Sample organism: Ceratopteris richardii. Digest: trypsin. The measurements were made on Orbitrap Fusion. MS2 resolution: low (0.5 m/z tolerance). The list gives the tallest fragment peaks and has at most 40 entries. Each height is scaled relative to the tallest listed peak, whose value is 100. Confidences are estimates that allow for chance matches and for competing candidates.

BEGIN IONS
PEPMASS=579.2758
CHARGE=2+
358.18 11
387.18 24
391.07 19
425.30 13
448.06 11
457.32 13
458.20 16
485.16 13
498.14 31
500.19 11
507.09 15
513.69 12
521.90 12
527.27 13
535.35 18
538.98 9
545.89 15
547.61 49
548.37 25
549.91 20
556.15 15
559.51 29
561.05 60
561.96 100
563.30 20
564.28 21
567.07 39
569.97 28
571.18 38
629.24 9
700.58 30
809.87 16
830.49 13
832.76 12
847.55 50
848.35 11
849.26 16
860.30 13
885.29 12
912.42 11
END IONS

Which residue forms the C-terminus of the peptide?
R, that is, arginine.

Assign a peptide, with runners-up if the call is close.
YM[Oxidation]M[Oxidation]ANGALVR
Reliability: very high
Also possible: none close

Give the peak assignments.
387.18 = y3 +LVR | 700.58 = y7 | 847.55 = y8 +M[Oxidation] | 498.14 = y9^2 +M[Oxidation] | 458.20 = b3 +YM[Oxidation]M[Oxidation] | 830.49 = y8-17 | 571.18 = prec-17^2 | 848.35 = y8 isotope

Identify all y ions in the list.
y3, y7, y8 and y9.

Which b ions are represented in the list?
b3.

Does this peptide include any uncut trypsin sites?
Zero.

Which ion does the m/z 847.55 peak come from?
m/z 847.55 is assigned as y8, that is, the last 8 residues (MANGALVR), charge 1+.